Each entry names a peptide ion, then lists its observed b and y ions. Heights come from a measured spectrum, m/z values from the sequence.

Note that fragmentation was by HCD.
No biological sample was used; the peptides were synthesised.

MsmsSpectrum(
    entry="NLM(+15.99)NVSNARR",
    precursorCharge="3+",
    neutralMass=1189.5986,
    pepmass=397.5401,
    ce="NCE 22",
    MZ=np.array([175.119, 228.134, 258.654, 302.170, 351.704, 375.170, 408.725, 482.243, 538.785, 588.281, 603.332]),
    height=np.array([12, 82, 3, 51, 30, 18, 322, 999, 131, 5, 4]),
    assignment=["y1", "b2", "y4(2+)", "y5(2+)", "y6(2+)", "b3", "y7(2+)", "y8(2+)", "y9(2+)", "b5", "y5"]
)

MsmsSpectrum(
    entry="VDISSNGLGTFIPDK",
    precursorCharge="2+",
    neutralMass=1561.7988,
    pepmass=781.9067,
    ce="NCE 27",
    MZ=np.array([147.113, 215.103, 262.140, 328.187, 359.193, 415.219, 472.277, 619.345, 673.315, 674.859, 720.393, 777.414, 786.399, 890.498, 947.520, 1061.563, 1091.537, 1148.595, 1204.621, 1235.627, 1348.711]),
    height=np.array([58, 107, 45, 84, 999, 65, 105, 37, 54, 24, 24, 221, 24, 48, 156, 144, 20, 207, 86, 317, 45]),
    assignment=["y1", "b2", "y2", "b3", "y3", "b4", "y4", "y5", "b7", "y13(2+)", "y6", "y7", "b8", "y8", "y9", "y10", "b11", "y11", "b12", "y12", "y13"]
)

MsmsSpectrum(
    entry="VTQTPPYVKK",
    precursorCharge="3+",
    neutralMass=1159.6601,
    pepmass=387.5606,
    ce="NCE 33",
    MZ=np.array([147.113, 201.123, 275.208, 317.700, 329.182, 366.226, 374.276, 416.750, 430.230, 527.282, 537.340, 634.392, 731.445, 832.493]),
    height=np.array([248, 146, 375, 74, 20, 345, 196, 14, 79, 15, 202, 731, 999, 194]),
    assignment=["y1", "b2", "y2", "y5(2+)", "b3", "y6(2+)", "y3", "y7(2+)", "b4", "b5", "y4", "y5", "y6", "y7"]
)

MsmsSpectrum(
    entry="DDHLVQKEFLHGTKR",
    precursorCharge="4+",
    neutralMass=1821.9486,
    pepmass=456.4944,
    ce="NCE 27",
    MZ=np.array([175.119, 231.061, 231.145, 299.675, 303.214, 356.217, 368.120, 372.549, 404.262, 415.235, 429.751, 454.898, 461.283, 473.905, 481.204, 483.238, 485.953, 494.272, 531.639, 550.286, 556.772, 558.320, 569.981, 580.273, 598.342, 613.314, 622.349, 671.883, 681.844, 708.331, 711.426, 728.425, 858.494]),
    height=np.array([325, 89, 318, 386, 78, 125, 445, 162, 135, 120, 588, 211, 918, 65, 556, 130, 310, 999, 697, 90, 101, 857, 108, 537, 257, 167, 159, 73, 30, 200, 55, 46, 36]),
    assignment=["y1", "b2", "y4(2+)", "y5(2+)", "y2", "y6(2+)", "b3", "y9(3+)", "y3", "y10(3+)", "y7(2+)", "b11(3+)", "y4", "b12(3+)", "b4", "b8(2+)", "y12(3+)", "y8(2+)", "y13(3+)", "b14(3+)", "b9(2+)", "y9(2+)", "y14(3+)", "b5", "y5", "b10(2+)", "y10(2+)", "y11(2+)", "b11(2+)", "b6", "y6", "y12(2+)", "y7"]
)